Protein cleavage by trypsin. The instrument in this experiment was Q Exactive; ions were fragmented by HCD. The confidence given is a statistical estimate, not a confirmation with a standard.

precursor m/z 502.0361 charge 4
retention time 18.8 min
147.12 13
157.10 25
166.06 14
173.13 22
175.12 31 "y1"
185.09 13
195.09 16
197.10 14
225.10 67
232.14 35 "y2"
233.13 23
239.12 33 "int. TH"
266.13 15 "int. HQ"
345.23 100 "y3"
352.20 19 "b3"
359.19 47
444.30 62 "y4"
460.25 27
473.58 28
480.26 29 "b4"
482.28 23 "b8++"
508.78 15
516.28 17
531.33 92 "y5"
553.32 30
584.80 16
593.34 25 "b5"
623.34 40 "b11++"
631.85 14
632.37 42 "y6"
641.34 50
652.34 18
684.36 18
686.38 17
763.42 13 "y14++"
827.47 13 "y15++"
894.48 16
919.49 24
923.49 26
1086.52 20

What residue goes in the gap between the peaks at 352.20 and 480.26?
A residue mass of 128.06, that of glutamine (Q), matches the observed gap of 128.06.

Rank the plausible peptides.
  ITHQIVDRPGQQTSVIGR (very high)

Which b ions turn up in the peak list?
b3, b4, b5, b8 and b11.

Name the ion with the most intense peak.
That's y3 at m/z 345.23, in other words the last 3 residues (IGR), charge 1+.

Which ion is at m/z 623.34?
The peak at m/z 623.34 comes from b11++, that is, the first 11 residues (ITHQIVDRPGQ), charge 2+.

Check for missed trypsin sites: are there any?
No missed sites.